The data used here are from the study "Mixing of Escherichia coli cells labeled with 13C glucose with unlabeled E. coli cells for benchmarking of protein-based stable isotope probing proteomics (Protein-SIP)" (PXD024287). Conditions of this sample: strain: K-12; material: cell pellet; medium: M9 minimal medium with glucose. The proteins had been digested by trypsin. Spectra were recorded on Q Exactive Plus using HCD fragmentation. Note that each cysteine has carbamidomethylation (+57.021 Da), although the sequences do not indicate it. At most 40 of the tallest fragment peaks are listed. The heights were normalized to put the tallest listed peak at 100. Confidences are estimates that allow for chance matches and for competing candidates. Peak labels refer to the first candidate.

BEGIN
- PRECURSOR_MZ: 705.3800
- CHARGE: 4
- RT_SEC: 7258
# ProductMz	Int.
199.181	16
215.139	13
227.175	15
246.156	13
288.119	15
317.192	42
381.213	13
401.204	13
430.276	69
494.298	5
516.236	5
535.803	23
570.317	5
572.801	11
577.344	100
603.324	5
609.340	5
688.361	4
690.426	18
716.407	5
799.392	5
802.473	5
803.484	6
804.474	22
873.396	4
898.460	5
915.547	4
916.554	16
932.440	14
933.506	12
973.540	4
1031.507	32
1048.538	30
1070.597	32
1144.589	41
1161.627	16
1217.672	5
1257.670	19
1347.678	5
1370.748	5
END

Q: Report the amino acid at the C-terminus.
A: Arginine, i.e. R.

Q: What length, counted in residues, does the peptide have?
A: 25 residues in total.

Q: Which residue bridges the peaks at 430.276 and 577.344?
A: The gap equals 147.068 and corresponds to phenylalanine (F), which has a residue mass of 147.068.

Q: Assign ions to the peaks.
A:
ion	m/z
y2 +AR	246.156
y3 +A	317.192
y4 +L	430.276
y5 +F	577.344
y6 +L	690.426
y7 +N	804.474
y8 +E	933.506
y9 +D	1048.538
y10 +L	1161.627
y12 +GE	1347.678
b6	688.361
b8 +ED	932.440
b9 +V	1031.507
b10 +L	1144.589
b10(2+)	572.801
b11 +I	1257.670
b12 +I	1370.748
b7-18	799.392
internal-LI-28	199.181
internal-IT	215.139
internal-LI	227.175
internal-TGE	288.119
internal-ITGE	401.204

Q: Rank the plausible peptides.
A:
  LKDM[+15.9949]ALEDVLIITGELDENLFLAAR (confidence 99%)

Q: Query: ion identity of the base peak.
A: At m/z 577.344: y5, corresponding to the last 5 residues (FLAAR), charge 1+.

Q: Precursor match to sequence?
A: A theoretical m/z of 705.3781 puts the error at +2.7 ppm.